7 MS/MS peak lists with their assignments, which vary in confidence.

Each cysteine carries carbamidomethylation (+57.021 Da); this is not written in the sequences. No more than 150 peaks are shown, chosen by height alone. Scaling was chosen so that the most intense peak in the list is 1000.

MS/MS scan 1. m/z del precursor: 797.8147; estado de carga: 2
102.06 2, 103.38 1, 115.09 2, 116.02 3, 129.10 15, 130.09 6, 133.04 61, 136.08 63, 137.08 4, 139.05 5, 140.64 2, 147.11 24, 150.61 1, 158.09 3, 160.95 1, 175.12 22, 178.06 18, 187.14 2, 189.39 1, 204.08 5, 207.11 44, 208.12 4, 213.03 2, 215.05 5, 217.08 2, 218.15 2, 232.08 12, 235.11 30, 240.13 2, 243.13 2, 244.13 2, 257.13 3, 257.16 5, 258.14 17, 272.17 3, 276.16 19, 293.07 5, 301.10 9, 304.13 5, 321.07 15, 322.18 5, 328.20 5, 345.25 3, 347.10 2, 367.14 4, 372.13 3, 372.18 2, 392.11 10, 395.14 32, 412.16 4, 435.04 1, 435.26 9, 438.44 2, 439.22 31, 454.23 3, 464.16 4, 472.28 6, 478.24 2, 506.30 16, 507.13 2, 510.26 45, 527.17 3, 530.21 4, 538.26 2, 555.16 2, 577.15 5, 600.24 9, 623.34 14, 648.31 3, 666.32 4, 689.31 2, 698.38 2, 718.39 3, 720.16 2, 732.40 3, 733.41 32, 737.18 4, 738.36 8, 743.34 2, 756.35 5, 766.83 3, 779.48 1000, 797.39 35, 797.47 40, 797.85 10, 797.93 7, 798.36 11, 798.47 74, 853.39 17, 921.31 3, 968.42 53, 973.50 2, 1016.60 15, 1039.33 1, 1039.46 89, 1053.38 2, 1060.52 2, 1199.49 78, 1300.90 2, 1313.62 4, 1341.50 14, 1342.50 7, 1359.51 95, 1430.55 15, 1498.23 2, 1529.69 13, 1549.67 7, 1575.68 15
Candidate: YACCADDDIAYEK picked at isotope +1 (very high, 99%)
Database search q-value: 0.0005
What each peak is:
mz,ion
1359.51,y11
1039.46,y9
1199.49,y10
136.08,imm. Y
133.04,imm. C(cam)
968.42,y8
510.26,y4
207.11,a2
395.14,b3
439.22,y3
235.11,b2
147.11,y1
276.16,y2
853.39,y7
258.14,y2-18
129.10,y1-18
1430.55,y12
623.34,y5
1341.50,y11-18
392.11,ACC internal
600.24,y10^2
738.36,y6
1342.50,y11-18 iso1
130.09,y1-17
367.14,a3
208.12,a2 iso1
137.08,imm. Y iso1
527.17,a4
347.10,CAD internal
507.13,CCAD internal
555.16,b4
102.06,imm. E

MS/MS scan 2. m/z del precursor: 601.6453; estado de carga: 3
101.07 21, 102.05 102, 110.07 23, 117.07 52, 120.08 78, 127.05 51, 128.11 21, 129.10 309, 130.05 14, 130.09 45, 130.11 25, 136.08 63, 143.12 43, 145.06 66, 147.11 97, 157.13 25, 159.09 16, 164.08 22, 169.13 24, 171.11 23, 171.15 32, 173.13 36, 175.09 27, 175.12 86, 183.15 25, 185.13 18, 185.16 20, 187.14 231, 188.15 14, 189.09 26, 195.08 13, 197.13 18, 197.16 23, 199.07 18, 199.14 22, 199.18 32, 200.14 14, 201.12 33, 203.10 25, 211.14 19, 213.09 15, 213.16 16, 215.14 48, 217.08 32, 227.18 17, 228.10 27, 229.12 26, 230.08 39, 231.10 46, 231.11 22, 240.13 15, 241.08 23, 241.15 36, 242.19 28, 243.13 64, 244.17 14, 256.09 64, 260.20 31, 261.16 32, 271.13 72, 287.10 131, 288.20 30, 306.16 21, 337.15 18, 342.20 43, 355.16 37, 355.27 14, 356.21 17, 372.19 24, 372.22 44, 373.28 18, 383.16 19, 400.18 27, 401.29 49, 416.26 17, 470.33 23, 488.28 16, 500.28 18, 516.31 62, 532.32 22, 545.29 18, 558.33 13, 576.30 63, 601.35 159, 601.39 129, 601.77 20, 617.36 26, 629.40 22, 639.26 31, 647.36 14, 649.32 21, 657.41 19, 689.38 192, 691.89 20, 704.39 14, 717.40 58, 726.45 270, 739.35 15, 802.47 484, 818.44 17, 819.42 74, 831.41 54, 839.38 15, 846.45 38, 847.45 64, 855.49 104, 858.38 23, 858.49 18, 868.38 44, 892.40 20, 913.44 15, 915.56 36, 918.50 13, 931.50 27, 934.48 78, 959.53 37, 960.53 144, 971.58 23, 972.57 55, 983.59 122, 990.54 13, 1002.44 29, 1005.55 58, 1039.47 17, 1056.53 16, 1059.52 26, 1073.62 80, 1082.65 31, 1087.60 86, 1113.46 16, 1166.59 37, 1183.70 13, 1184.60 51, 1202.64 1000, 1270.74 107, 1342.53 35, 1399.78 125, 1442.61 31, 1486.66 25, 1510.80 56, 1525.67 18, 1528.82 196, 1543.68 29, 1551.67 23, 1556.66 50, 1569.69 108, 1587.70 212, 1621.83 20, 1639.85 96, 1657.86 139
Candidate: GSEEESTVKEPLDLIR picked at isotope +1 (very high, 99%)
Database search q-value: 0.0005
What each peak is:
mz,ion
726.45,y6
1528.82,y13
1657.86,y14
1399.78,y12
983.59,y8
1270.74,y11
855.49,y7
102.05,imm. E
1639.85,y14-18
175.12,y1
145.06,b2
256.09,b3-18
516.31,y4
1510.80,y13-18
117.07,a2
127.05,b2-18
401.29,y3
342.20,LDL internal
1082.65,y9
288.20,y2
629.40,y5
1183.70,y10

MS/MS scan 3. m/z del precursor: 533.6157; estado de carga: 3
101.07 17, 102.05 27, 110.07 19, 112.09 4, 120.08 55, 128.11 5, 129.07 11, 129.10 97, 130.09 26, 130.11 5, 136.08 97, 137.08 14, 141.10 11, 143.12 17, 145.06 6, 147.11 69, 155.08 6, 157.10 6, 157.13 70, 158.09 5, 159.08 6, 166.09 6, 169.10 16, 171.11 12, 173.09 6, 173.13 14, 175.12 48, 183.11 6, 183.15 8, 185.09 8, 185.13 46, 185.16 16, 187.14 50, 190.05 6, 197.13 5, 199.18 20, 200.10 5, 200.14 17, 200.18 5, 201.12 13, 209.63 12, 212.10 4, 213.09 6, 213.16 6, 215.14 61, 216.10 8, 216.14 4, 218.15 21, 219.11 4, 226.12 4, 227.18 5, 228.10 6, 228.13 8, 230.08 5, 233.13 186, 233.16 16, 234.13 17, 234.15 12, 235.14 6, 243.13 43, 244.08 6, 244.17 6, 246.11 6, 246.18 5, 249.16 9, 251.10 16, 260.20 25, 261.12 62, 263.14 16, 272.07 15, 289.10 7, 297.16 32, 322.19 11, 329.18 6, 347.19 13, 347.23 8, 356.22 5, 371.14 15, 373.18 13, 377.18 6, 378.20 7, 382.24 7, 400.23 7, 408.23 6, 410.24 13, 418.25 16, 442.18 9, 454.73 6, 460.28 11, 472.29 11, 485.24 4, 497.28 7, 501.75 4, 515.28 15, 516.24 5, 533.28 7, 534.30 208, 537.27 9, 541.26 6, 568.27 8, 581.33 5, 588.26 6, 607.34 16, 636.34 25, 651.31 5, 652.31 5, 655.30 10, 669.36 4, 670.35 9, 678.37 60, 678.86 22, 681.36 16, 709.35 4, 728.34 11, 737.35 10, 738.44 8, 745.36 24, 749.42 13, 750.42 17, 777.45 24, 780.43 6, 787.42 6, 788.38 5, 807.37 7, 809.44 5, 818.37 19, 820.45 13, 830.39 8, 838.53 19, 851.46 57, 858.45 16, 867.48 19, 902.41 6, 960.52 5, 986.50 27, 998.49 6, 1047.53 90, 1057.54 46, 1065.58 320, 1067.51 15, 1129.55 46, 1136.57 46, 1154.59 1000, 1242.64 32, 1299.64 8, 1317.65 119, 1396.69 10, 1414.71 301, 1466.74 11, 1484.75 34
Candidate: LELLSEDKTGHDLK picked at isotope +1 (moderate, 65%) / ELKYVDSKAISMSK (very low, 5%)
What each peak is under the best match:
mz,ion
129.10,y1-18
147.11,y1
215.14,a2
678.37,y12^2
1129.55,y10
243.13,b2
1484.75,y13
1242.64,y11
102.05,imm. E
130.09,y1-17
260.20,y2
110.07,imm. H
515.28,b9^2
1466.74,y13-18
670.35,y6
780.43,y7-18
130.11,y1-18 iso1
356.22,b3
669.36,y12-18^2
216.14,a2 iso1

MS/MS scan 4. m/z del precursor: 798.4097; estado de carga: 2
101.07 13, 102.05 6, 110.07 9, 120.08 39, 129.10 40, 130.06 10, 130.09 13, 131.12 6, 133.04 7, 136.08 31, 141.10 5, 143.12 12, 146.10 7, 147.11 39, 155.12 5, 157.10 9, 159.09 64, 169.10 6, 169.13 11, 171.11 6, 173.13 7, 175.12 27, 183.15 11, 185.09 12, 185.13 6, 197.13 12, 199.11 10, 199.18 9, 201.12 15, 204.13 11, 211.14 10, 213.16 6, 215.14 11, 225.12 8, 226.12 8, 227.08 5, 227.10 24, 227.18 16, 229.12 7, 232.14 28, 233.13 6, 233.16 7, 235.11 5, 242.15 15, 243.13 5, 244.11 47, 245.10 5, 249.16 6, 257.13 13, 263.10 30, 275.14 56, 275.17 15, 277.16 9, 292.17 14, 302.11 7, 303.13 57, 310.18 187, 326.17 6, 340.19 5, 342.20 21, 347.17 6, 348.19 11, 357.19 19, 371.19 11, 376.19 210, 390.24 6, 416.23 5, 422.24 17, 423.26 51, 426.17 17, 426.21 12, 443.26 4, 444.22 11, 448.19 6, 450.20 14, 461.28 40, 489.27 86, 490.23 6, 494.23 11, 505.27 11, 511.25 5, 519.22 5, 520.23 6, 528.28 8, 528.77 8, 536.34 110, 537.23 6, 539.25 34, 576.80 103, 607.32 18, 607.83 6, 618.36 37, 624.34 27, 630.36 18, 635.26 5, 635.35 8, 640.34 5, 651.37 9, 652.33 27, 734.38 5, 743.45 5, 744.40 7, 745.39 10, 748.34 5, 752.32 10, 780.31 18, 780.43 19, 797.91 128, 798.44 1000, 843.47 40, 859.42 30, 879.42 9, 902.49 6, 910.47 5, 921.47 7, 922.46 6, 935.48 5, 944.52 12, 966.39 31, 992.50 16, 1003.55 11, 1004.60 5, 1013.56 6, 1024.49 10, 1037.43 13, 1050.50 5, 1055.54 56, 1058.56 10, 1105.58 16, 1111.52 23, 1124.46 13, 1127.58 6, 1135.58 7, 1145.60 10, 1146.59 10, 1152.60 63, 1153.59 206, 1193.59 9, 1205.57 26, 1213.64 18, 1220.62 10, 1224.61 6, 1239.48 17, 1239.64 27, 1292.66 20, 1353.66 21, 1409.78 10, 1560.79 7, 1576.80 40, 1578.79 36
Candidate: WGLSPPVDNGILN(deam)GR (high, 90%)
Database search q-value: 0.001
What each peak is:
mz,ion
576.80,y11^2
159.09,imm. W
1152.60,y11
1055.54,y10
244.11,b2
859.42,y8
232.14,y2
175.12,y1
1239.64,y12
357.19,b3
630.36,y6
426.21,b4-18
444.22,b4
528.28,y10^2
744.40,y7
1135.58,y11-17
347.17,y3
416.23,a4

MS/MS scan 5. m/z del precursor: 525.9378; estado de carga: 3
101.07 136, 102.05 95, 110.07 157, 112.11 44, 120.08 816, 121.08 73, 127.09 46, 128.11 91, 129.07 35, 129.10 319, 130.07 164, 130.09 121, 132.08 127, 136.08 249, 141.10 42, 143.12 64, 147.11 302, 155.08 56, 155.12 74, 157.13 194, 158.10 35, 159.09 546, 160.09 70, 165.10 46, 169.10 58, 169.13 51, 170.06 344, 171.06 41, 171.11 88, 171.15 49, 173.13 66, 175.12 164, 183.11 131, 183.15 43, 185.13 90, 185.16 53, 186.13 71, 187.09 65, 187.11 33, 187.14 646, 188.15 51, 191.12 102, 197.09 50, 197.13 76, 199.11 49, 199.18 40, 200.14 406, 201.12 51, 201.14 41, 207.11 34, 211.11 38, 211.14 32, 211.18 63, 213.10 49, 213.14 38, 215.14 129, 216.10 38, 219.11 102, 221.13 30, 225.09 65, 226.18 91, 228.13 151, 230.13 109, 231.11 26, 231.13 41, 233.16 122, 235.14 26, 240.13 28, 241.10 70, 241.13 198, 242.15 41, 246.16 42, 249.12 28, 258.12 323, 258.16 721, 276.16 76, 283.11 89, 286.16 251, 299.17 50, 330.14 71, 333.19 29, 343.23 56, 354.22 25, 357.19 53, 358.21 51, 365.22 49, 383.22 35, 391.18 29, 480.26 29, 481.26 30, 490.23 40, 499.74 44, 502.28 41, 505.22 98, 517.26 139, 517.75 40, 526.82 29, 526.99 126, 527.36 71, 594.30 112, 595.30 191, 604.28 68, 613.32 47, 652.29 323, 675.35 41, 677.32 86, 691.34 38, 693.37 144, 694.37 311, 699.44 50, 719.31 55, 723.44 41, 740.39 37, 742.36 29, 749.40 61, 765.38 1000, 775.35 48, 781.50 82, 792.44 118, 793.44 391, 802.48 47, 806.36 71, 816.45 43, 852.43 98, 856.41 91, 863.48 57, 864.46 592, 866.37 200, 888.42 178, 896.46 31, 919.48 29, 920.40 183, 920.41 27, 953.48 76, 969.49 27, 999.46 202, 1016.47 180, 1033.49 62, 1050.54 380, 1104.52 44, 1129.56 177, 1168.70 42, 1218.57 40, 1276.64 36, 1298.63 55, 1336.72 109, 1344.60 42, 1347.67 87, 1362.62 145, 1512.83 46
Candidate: NLAFLQEQEHAFK picked at isotope +1 (high, 90%)
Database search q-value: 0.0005
What each peak is:
mz,ion
120.08,imm. F
200.14,a2
129.10,y1-18
147.11,y1
999.46,y8-17
1016.47,y8
888.42,y7
1129.56,y9
110.07,imm. H
228.13,b2
101.07,imm. Q
183.11,y3^2
130.09,y1-17
102.05,imm. E
1347.67,y11
121.08,imm. F iso1
299.17,b3
365.22,y3
499.74,y8-18^2
201.14,a2 iso1
502.28,y4
211.11,b2-17
1276.64,y10

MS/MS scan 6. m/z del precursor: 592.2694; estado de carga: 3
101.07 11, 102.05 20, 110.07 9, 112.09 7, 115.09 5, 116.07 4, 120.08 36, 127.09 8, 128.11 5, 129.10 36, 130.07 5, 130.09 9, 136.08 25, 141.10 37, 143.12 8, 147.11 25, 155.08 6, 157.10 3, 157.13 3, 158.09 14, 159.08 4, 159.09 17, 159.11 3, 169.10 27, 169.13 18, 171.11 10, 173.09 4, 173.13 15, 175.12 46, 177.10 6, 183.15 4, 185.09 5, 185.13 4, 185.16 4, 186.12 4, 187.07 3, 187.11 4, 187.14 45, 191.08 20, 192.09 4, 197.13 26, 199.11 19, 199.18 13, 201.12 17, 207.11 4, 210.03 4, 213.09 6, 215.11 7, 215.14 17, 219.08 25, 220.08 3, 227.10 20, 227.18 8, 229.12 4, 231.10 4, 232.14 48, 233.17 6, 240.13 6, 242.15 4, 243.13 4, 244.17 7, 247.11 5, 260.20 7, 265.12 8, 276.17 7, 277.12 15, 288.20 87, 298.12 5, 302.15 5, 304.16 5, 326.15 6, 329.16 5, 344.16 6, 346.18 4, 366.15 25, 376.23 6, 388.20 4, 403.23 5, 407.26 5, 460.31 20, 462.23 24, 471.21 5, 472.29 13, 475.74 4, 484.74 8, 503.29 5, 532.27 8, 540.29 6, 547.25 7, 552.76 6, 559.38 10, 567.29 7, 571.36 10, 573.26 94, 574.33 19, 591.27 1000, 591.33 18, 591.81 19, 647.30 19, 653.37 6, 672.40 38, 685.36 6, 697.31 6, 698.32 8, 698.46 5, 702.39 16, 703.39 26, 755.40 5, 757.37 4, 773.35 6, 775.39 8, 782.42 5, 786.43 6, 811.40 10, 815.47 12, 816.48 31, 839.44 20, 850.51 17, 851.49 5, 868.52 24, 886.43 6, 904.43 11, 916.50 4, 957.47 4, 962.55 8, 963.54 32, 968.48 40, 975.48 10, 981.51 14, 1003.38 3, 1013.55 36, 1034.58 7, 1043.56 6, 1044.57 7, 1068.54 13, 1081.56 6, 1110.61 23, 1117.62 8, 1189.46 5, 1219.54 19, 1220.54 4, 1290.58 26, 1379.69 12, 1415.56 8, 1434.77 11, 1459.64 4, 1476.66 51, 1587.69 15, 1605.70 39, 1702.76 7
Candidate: APEWADEAEKDEDLR picked at isotope +1 (very high, 99%)
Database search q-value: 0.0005
What each peak is:
mz,ion
288.20,y2
1476.66,y12
175.12,y1
1605.70,y13
141.10,a2
169.10,b2
1290.58,y11
102.05,imm. E
1219.54,y10
647.30,y5
159.09,imm. W
1587.69,y13-18
158.09,y1-17
904.43,y7
975.48,y8
532.27,y4
775.39,y6
1702.76,y14
112.09,imm. R-17
552.76,y9^2
886.43,y7-18
403.23,y3
388.20,y6^2
1459.64,y12-17
957.47,y8-18

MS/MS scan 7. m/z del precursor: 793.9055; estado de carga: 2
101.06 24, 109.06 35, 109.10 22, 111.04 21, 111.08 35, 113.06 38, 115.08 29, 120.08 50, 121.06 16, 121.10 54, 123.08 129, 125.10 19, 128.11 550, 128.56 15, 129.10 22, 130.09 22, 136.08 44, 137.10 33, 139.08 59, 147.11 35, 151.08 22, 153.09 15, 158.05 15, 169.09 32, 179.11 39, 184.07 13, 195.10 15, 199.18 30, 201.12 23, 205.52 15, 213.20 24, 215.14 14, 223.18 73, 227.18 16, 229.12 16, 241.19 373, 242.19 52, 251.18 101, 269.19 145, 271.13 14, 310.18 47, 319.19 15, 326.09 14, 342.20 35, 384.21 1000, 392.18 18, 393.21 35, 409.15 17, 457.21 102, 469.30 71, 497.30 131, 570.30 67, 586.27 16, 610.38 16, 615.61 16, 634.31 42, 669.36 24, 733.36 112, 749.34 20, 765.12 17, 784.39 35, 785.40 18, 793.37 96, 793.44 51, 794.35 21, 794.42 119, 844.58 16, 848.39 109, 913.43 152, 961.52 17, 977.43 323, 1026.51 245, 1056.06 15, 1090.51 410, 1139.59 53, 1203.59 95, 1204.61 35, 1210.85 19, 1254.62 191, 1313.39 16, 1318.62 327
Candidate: (ac)-LLDILEDYLM(ox)YK (high, 85%)
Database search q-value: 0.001
What each peak is:
mz,ion
384.21,b3
128.11,a1
1090.51,y8
241.19,a2
1318.62,y10
977.43,y7
1026.51,y8-64
1254.62,y10-64
913.43,y7-64
269.19,b2
497.30,b4
733.36,y5
848.39,y6
457.21,y3
251.18,b2-18
1203.59,y9
469.30,a4
570.30,y4
1139.59,y9-64
242.19,a2 iso1
310.18,y2
136.08,imm. Y
342.20,LDI internal
784.39,y6-64
147.11,y1
393.21,y3-64
199.18,IL-28 internal
669.36,y5-64
201.12,LD-28 internal
129.10,y1-18
130.09,y1-17
392.18,DYL internal
229.12,LD internal
610.38,b5
227.18,IL internal

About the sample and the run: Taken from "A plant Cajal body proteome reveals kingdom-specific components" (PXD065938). Derived from Nicotiana benthamiana. The digest was prepared with trypsin. Charge deconvolution was applied to those fragments whose charge was readable.